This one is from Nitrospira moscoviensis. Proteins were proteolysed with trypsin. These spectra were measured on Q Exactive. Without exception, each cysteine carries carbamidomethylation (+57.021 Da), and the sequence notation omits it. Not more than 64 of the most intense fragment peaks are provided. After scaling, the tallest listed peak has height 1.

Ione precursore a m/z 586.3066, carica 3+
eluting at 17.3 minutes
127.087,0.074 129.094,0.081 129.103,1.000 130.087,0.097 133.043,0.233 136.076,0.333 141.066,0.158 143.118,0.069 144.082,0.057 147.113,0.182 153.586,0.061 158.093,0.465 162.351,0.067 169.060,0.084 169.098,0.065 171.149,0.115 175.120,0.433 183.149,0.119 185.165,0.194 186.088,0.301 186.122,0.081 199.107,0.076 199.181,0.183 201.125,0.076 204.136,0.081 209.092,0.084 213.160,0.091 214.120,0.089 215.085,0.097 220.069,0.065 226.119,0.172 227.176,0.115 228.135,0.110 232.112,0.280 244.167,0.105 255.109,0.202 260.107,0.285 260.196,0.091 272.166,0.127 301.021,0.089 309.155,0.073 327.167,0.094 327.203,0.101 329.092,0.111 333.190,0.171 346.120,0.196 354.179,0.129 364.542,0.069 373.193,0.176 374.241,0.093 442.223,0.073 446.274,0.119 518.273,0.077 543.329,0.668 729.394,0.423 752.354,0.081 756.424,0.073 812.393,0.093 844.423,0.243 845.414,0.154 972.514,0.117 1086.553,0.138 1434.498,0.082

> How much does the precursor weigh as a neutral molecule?
It is 1755.898 Da, since (m/z − 1.00728) × 3 gives that value.

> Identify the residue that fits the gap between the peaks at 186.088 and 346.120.
A gap of 160.032 fits cysteine (C) with carbamidomethylation, residue mass 160.031.

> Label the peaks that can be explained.
* 175.120 = y1 +R
* 333.190 = y3 +GT
* 446.274 = y4 +I
* 543.329 = y5 +P
* 272.166 = y5^2+
* 729.394 = y7 +GE
* 844.423 = y8 +D
* 972.514 = y9 +K
* 1086.553 = y10 +N
* 186.088 = b2 +NA
* 346.120 = b3 +C
* 169.060 = b2-NH3
* 329.092 = b3-NH3
* 158.093 = a2
* 373.193 = int. CVL
* 133.043 = imm(C(cam))

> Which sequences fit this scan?
NACVLINKDGEPIGTR
Estimated probability: 0.99

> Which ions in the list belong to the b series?
b2 and b3.

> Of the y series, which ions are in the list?
y1, y3, y4, y5, y7, y8, y9 and y10.

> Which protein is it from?
Large ribosomal subunit protein uL14 (rplN, A0A0K2G9V3), residues 82 to 97.

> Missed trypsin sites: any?
Uncut after K8; total 1.